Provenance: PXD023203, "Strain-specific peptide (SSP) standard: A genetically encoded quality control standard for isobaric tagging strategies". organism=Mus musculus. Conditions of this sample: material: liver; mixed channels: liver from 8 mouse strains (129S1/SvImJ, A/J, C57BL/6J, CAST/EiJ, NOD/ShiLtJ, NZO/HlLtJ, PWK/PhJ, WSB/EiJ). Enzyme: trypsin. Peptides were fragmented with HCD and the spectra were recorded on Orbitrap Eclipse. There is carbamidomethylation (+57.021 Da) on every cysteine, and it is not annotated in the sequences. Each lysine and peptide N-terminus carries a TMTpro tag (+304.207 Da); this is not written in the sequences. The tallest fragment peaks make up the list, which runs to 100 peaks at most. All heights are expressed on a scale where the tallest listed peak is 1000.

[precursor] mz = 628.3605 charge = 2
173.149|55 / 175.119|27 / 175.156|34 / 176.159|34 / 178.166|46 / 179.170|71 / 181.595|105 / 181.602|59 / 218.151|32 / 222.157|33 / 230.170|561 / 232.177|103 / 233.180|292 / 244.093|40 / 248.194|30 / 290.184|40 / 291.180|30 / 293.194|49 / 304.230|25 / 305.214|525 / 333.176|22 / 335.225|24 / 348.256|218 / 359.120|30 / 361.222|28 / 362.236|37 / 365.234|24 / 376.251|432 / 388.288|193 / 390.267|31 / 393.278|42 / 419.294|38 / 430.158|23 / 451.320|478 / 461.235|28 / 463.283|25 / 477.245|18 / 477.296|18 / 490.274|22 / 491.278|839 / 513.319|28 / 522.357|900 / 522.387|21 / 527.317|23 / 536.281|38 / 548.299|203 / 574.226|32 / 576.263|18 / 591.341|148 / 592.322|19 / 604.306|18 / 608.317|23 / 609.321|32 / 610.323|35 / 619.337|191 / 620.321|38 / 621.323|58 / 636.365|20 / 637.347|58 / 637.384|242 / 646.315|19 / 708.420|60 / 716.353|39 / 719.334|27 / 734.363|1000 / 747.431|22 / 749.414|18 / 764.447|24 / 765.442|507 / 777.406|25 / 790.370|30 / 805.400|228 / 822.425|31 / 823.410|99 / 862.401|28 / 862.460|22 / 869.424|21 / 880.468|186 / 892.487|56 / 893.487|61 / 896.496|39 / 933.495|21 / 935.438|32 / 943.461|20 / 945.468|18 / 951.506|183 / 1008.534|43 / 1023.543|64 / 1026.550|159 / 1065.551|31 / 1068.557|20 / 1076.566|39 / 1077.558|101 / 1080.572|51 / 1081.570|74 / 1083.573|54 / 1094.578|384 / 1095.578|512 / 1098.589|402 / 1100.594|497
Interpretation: ADGADAK (prob. 99%)
Modifications: only the fixed ones; Formula: C41[13C]14H92N10[15N]4O18; Monoisotopic mass: 1254.7065 Da; Matched intensity: 52%; Bond coverage: 6 of 6; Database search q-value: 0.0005; Taxon: Mus musculus; Order taken from the database: none
Peak labels:
* 734.363 = b(5)
* 522.357 = y(2)
* 491.278 = b(2)
* 305.214 = intact tag
* 765.442 = y(5)
* 451.320 = y(1)
* 376.251 = b(1)
* 637.384 = y(3)
* 805.400 = b(6)
* 348.256 = a(1)
* 548.299 = b(3)
* 619.337 = b(4)
* 880.468 = y(6)
* 591.341 = a(4)
* 708.420 = y(4)
* 244.093 = int. DGA
* 716.353 = b(5)-H2O
* 359.120 = int. DGAD
* 777.406 = a(6)
* 463.283 = a(2)
* 747.431 = y(5)-H2O
* 862.460 = y(6)-H2O